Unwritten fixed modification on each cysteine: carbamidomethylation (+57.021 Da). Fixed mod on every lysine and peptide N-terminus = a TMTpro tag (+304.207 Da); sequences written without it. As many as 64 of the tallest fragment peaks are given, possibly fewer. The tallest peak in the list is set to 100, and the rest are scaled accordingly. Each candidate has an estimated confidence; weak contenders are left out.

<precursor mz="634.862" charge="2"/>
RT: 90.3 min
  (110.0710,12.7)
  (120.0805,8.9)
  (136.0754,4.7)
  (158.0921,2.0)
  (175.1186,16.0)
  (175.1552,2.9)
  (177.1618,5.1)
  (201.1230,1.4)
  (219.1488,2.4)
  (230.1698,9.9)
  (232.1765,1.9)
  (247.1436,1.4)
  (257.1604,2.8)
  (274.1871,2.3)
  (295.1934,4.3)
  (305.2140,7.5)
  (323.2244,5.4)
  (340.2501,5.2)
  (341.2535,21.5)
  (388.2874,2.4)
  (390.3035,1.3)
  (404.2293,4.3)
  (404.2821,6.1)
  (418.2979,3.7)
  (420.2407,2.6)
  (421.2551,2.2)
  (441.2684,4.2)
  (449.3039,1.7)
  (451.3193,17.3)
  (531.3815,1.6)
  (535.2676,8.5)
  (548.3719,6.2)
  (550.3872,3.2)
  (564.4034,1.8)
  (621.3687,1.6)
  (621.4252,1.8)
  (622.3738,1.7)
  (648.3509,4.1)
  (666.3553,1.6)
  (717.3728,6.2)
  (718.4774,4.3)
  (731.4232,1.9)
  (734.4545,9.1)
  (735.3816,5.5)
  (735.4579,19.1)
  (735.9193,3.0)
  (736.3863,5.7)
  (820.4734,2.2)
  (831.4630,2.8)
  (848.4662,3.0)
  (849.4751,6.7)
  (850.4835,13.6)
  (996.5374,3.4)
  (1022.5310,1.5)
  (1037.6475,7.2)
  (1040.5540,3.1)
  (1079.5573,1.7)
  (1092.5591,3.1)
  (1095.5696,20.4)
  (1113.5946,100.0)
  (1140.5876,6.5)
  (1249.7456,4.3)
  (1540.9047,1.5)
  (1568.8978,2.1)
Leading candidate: DDISIFVR, 99%
Calculated monoisotopic mass: 1267.7097 Da
Intensity explained: 23%
Bonds covered: 7 of 7
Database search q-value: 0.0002
Protein match: Ataxin-10 (Atxn10, P28658)
Order not fixed by the main ion series: none
Fragment assignments:
175.12 → y1
734.45 → y6
120.08 → F immonium
535.27 → b2
305.21 → cleaved tag
849.48 → y7
717.37 → b4-H2O
735.38 → b4
404.23 → y3-NH3
648.35 → b3
848.47 → b5
257.16 → y2-NH3
831.46 → y7-H2O
420.24 → b1
274.19 → y2
421.26 → y3
820.47 → a5
158.09 → y1-NH3
621.37 → y5

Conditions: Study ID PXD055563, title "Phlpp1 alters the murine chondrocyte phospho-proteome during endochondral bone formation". The sample originates from Mus musculus. Recorded for this sample: material: chondrocytes; extract: total protein (unenriched); fraction: 01. The enzyme used for digestion was trypsin. MS instrument: Orbitrap Fusion Lumos.